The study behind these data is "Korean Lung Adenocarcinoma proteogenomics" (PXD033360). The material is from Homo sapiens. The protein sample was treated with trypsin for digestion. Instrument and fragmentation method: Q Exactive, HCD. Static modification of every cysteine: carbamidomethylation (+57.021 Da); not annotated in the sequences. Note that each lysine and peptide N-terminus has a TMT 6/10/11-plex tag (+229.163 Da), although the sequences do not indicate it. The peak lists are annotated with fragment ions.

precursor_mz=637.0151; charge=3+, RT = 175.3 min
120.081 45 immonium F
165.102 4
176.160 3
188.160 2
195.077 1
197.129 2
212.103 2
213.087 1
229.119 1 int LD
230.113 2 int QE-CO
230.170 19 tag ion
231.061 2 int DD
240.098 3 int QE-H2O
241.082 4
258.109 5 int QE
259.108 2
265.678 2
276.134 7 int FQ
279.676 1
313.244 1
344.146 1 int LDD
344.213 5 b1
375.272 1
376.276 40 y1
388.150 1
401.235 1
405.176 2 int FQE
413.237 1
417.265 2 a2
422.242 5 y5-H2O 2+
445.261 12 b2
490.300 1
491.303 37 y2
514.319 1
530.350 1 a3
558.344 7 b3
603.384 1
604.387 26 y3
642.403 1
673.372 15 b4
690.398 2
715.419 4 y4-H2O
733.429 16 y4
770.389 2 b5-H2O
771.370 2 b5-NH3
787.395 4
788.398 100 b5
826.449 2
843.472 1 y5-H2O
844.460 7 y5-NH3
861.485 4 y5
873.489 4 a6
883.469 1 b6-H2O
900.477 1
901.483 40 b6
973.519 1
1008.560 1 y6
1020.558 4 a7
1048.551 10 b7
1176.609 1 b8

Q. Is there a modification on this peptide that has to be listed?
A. Nope.

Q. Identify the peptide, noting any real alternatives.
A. NTLDDLFQELDK
Assignment confidence: very high
Not ruled out: none

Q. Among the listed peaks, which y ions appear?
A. y1, y2, y3, y4, y5 and y6.

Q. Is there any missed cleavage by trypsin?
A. Count: 0.

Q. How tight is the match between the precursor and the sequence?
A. The theoretical m/z is 637.0155, which gives an error of -0.6 ppm.

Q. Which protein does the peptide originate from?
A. Protein S100-G (S100G, P29377), residues 48 to 59.